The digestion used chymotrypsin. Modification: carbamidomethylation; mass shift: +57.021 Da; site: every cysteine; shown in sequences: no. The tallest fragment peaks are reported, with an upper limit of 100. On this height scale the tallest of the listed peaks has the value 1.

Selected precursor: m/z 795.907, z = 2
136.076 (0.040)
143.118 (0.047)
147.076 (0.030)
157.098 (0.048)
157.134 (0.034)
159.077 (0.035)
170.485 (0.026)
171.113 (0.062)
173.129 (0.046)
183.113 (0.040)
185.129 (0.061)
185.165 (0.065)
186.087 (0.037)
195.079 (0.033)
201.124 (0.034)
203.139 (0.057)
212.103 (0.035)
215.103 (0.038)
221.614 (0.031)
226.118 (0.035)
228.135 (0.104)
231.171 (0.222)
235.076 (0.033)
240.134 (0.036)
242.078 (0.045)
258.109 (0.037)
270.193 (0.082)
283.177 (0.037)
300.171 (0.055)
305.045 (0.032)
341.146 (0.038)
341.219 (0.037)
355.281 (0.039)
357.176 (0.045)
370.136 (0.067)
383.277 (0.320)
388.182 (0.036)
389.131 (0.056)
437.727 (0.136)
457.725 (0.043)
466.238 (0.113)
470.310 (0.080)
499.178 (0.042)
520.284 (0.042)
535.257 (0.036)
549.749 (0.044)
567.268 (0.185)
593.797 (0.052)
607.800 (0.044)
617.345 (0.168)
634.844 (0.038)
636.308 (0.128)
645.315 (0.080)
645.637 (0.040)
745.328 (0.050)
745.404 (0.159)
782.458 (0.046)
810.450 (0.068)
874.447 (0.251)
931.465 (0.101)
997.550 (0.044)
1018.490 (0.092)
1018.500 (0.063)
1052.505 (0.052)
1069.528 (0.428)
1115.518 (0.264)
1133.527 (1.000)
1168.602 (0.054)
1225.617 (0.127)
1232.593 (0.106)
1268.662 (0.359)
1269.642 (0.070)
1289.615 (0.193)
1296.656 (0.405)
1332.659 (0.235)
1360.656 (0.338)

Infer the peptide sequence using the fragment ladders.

The precursor, m/z 795.907 with charge state 2+, has neutral mass 1589.799 Da.

b ladder from the N-terminus, baseline proton = 1.007:
b2 270.193: +269.186 = a gap (could be L/I + R, in either order)
b3 383.277: +113.084 = L/I
b4 470.310: +87.033 = S
b5 617.345: +147.035 = M(+15.99)
b6 745.404: +128.059 = Q
b7 874.447: +129.043 = E
b8 931.465: +57.018 = G
b9 1018.500: +87.035 = S
b10 1133.527: +115.027 = D
b11 1232.593: +99.066 = V
b12 1289.615: +57.022 = G
b13 1360.656: +71.041 = A
(MH+ - H2O) less the final b ion: 212.14 = a gap (could be L/I + V, in either order)

What the steps support is (269.186 Da)LSM(+15.99)QEGSDVGA(212.14 Da); they leave the rest open. Each L may be isoleucine.

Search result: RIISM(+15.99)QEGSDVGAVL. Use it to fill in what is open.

269.186 Da is RI, whose residues add up to 269.185.
212.14 Da is VL, whose residues add up to 212.152.
The whole peptide comes to 1589.808 Da, against 1589.799 measured.

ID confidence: 99%
Peak identities: 143.118 is int AV-CO, 157.098 is int VG, 171.113 is int AV, 173.129 is int IS-CO, 183.113 is int IS-H2O, 201.124 is int IS, 215.103 is int DV, 228.135 is int VGA, 231.171 is y2, 235.076 is int SM(+15.99), 258.109 is int QE, 270.193 is b2, 341.219 is y4-H2O, 355.281 is a3, 383.277 is b3, 389.131 is int EGSD, 437.727 is b7 2+, 457.725 is b8-NH3 2+, 466.238 is b8 2+, 470.310 is b4, 567.268 is b10 2+, 607.800 is b11-H2O 2+, 617.345 is b5, 636.308 is b12-H2O 2+, 645.315 is b12 2+, 745.404 is b6, 810.450 is b7-CH4SO, 874.447 is b7, 931.465 is b8, 1018.500 is b9, 1069.528 is b10-CH4SO, 1115.518 is b10-H2O, 1133.527 is b10, 1168.602 is b11-CH4SO, 1225.617 is b12-CH4SO, 1232.593 is b11, 1289.615 is b12, 1296.656 is b13-CH4SO, 1332.659 is a13, 1360.656 is b13